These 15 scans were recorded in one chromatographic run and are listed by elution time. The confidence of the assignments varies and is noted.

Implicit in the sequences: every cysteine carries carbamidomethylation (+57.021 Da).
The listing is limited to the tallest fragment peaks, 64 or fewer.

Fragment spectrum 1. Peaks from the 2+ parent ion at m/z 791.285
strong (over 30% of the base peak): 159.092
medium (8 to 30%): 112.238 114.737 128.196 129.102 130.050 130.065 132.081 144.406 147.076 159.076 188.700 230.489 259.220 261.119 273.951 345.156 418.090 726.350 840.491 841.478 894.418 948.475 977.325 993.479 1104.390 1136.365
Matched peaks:
y1-NH3 130.05
y1 147.08
b2 159.08
W immonium 159.09
y2 261.12
b3 345.16
b9 1104.39
y9 1136.37
Peptide: TGWTCCHSNGCNQ (95%)
Intensity explained: 44%
Cleavages seen: 6 of 12
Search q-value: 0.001

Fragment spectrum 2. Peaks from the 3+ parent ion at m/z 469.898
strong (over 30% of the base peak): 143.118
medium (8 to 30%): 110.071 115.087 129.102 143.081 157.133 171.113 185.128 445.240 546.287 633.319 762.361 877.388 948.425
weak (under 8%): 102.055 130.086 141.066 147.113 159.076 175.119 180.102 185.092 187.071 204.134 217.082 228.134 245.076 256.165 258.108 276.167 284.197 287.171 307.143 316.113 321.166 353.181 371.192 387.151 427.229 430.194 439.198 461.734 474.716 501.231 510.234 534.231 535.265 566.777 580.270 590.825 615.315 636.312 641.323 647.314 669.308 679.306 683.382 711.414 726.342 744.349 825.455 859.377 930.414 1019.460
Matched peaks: none made
Peptide: unassigned

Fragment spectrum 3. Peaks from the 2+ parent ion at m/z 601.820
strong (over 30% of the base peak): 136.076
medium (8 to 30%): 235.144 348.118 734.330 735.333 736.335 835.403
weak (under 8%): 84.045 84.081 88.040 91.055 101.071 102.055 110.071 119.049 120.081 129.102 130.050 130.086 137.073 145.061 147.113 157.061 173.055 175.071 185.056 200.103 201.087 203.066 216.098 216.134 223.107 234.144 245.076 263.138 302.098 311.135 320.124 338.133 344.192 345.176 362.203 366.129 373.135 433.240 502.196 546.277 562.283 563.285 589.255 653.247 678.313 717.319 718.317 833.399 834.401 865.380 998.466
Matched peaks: none made
Peptide: no confident match

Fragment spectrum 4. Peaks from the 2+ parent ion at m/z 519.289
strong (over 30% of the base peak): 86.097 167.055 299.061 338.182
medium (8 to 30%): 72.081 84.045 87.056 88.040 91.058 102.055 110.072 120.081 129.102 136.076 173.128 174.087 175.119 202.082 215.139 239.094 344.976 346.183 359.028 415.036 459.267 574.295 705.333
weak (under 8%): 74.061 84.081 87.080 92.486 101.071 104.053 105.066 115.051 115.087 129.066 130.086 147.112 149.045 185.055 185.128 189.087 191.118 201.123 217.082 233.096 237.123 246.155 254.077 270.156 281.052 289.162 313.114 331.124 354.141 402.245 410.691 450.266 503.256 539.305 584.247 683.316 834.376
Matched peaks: none made
Peptide: no reliable match
Seems to contain ions of: NSEMDIGNR (2+, m/z 518.23): y1 175.12, b2 202.08, y2 289.16, b3 331.12, y3 346.18, y4 459.27, y5 574.30, y6 705.33, y7 834.38

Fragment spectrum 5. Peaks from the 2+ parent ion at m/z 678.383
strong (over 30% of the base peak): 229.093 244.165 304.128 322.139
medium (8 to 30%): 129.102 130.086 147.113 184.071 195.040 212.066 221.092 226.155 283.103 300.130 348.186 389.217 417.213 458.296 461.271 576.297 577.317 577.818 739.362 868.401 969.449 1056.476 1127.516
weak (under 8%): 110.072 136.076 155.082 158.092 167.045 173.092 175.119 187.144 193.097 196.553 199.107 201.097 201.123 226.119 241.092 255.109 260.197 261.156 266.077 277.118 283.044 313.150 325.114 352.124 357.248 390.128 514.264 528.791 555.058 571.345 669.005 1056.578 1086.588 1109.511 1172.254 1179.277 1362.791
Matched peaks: none made
Peptide: not identified
Seems to contain ions of: NNASTEYDLSNK (2+, m/z 678.31): y1 147.11, b2 229.09, y2 261.16, b3 300.13, y3 348.19, y4 461.27, y5 576.30, y6 739.36, y7 868.40, y8 969.45, y10 1127.52

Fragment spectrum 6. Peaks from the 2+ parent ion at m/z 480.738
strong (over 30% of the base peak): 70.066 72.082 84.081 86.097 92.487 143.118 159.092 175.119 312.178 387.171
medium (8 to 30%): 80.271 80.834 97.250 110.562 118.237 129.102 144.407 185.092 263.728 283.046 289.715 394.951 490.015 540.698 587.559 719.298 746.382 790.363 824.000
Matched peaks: none made
Peptide: unknown

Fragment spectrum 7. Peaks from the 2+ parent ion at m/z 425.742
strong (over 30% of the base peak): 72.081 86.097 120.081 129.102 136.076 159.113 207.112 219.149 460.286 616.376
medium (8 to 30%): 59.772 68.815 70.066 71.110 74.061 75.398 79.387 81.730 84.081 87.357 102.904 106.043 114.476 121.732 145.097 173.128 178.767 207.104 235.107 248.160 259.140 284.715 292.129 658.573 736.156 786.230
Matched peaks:
V immonium 72.08
T immonium 74.06
L/I immonium 86.10
Y immonium 136.08
a2 207.11
b2 235.11
y2-NH3 259.14
b3 292.13
y4 460.29
y6 616.38
Peptide: AYGVALTR (40%); else something else (60%)

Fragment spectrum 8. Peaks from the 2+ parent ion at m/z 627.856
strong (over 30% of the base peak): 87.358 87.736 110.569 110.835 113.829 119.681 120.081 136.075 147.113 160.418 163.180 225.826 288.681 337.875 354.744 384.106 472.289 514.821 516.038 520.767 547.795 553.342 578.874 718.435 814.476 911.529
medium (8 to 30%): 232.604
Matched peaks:
y4 472.29
y5-H2O 553.34
y8 814.48
y9 911.53
Peptide: LTEPAATVPISR (80%); else something else (20%)

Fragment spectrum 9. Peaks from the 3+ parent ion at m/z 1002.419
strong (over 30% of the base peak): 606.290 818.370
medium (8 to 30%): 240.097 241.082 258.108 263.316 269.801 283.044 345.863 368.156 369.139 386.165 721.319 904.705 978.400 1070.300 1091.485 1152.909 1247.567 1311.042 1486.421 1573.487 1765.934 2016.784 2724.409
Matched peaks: none made
Peptide: none found

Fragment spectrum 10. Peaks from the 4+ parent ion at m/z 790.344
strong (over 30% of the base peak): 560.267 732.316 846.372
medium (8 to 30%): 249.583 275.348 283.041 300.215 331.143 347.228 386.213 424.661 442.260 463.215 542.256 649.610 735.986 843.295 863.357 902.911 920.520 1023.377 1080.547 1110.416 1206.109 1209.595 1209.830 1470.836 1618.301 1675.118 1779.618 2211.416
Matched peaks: none made
Peptide: no peptide assigned

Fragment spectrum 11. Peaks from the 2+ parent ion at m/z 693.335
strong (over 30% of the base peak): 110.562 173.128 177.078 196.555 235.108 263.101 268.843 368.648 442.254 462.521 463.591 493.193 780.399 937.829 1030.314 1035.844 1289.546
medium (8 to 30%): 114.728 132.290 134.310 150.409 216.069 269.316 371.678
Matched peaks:
a2 235.11
b2 263.10
b4 493.19
y6 780.40
Peptide: DFETIYSLQNR (50%); else something else (50%)

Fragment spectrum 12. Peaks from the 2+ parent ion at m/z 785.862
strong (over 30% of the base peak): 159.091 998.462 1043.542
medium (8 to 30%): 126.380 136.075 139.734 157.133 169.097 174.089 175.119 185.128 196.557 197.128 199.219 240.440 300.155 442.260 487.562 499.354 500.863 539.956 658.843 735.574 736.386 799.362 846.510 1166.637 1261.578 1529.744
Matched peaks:
a2 157.13
W immonium 159.09
b2 185.13
b3 300.16
y7 799.36
y10 998.46
Peptide: LADSWGAAFMESSAK (80%); else something else (20%)

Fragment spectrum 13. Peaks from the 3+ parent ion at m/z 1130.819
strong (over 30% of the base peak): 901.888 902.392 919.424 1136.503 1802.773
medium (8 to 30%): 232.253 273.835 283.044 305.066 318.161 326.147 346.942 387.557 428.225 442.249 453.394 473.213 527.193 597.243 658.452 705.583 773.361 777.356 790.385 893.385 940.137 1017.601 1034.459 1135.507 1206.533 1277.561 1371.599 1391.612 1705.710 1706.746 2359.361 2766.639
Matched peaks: none made
Peptide: no peptide assigned

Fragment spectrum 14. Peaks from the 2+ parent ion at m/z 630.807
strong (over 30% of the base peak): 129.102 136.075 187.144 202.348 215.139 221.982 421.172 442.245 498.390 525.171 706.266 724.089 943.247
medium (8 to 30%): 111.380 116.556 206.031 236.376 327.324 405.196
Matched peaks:
y1-H2O 129.10
y3 405.20
Peptide: KLEANEGNEEK (60%); else something else (40%)

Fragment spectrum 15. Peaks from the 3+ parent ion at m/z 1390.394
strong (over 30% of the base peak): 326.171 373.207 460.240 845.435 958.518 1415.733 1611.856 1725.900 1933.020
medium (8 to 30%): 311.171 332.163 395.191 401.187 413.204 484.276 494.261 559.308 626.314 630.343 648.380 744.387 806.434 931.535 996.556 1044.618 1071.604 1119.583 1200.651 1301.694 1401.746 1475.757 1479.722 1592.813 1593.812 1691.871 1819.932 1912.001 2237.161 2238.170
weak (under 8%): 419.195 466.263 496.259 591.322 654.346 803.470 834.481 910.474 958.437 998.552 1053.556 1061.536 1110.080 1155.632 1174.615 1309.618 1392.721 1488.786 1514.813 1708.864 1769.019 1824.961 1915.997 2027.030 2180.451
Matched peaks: none made
Peptide: unknown

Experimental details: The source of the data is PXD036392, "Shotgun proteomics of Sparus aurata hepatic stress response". The sample originates from Sparus aurata. Conditions of this sample: material: liver; trial: net handling; time: 45 days. The enzyme used for digestion was trypsin. Which instrument? Q Exactive.